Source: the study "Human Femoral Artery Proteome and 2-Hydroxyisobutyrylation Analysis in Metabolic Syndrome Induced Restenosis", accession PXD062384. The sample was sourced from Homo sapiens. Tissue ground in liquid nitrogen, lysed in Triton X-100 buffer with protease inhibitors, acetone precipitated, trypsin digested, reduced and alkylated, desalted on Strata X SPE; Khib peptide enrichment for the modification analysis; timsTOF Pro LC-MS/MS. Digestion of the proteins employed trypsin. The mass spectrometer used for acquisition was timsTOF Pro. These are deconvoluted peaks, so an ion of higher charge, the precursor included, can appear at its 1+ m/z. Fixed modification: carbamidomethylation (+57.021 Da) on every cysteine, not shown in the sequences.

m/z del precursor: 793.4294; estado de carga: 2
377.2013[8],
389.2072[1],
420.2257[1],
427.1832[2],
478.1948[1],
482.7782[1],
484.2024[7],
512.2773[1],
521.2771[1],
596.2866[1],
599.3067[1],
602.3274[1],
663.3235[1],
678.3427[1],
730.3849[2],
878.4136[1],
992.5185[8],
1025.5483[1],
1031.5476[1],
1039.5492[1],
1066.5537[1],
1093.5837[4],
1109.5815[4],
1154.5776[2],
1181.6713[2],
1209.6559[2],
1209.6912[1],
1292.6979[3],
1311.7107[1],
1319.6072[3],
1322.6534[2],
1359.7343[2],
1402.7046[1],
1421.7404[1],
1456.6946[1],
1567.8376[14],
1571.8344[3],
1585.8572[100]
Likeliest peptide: QQWRPVLMAVTEK (highly likely)
PTMs: none
Theoretical neutral mass: 1584.8446 Da
Intensity explained: 63%
Bonds covered: 4 of 12
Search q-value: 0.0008
From protein: Beta-2-syntrophin (SNTB2, Q13425)
Location: 343-355
Species: Homo sapiens
Observed mass: 1584.844 Da
Identified fragments: 377.20 -> y3 | 389.21 -> b6-H2O(2+) | 599.31 -> b4 | 678.34 -> y6 | 1039.55 -> b8 | 1209.66 -> b10 | 1292.70 -> b11-H2O | 1311.71 -> y11-H2O | 1421.74 -> b12-H2O | 1585.86 -> precursor